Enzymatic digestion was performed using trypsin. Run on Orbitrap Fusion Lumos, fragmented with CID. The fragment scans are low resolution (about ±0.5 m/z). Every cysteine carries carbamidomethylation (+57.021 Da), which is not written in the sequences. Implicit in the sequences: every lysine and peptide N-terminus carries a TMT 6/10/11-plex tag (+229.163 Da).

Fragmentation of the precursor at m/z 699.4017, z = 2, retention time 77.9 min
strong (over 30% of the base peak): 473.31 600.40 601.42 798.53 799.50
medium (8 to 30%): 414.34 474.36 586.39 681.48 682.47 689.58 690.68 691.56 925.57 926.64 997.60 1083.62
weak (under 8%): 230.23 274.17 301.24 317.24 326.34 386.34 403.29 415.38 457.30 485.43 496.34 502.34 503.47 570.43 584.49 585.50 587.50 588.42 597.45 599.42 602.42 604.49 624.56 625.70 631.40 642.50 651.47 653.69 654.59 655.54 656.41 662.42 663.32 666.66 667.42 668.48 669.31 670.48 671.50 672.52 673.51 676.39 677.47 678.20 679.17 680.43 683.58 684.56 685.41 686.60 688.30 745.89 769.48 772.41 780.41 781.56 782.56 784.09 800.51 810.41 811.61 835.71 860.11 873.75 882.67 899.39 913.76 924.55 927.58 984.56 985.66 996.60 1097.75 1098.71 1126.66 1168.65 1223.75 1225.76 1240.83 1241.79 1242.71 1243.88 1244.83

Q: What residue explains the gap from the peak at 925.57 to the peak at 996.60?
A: For a gap of 71.03, the match is alanine (A), with residue mass 71.04.

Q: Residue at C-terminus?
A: The residue is arginine (R).

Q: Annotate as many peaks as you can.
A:
- y4, 473.31
- y7 +PLD, 798.53
- y9 +AD, 984.56
- b1 +A, 301.24
- b2 +I, 414.34
- b3 +A, 485.43
- b4 +D, 600.40
- b7 +PLD, 925.57
- b8 +A, 996.60
- b10 +LN, 1223.75
- y5-H2O, 570.43
- a2, 386.34
- precursor-H2O^2+, 690.68
- b2 13C, 415.38
- y4 13C, 474.36
- b4 13C, 601.42
- y7 13C, 799.50
- b7 13C, 926.64
- y9 13C, 985.66

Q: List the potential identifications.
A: AIADPLDALNR
How sure: 99%

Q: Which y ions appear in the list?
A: y4, y7 and y9.

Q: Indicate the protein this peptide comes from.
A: Glycine--tRNA ligase beta subunit (glyS, Q31SB9), residues 581 to 591 (not unique: other genes encoding it, 1).

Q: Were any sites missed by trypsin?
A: None present.